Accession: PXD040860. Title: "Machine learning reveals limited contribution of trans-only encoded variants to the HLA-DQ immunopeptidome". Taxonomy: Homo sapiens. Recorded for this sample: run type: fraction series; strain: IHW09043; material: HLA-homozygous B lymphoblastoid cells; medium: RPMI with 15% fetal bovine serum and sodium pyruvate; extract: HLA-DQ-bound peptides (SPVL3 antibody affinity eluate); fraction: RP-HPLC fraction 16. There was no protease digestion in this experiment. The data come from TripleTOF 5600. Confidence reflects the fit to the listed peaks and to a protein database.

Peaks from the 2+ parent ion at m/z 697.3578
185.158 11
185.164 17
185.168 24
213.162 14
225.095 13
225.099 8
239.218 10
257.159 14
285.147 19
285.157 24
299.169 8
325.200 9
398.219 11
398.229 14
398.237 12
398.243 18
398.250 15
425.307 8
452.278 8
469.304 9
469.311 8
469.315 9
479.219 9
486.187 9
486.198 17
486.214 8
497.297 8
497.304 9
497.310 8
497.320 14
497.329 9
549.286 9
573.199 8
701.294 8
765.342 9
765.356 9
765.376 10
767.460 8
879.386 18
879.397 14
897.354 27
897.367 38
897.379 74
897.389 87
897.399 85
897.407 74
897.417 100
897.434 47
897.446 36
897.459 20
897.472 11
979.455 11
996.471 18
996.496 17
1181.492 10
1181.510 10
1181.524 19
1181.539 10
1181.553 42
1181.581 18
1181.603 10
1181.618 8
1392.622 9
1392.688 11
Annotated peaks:
| m/z | ion |
|---|---|
| 486.198 | y4 |
| 701.294 | y6 +QS |
| 897.407 | y8 +PV |
| 996.471 | y9 +V |
| 1181.553 | y12 +GGA |
| 213.162 | b2 +LV |
| 398.237 | b5 +GGA |
| 497.310 | b6 +V |
| 879.397 | y8-H2O |
| 979.455 | y9-NH3 |
| 185.164 | a2 |
| 469.315 | a6 |
Call: LVGGAVPVQSHSEN (good)
Mass error: +0.9 ppm
Backbone bonds with an ion: 5 of 13
Taxon: Homo sapiens
Observed mass: 1392.701 Da
Stretches of unproven order: L1-V2, G3-A5, P7-V8, Q9-S10, H11-N14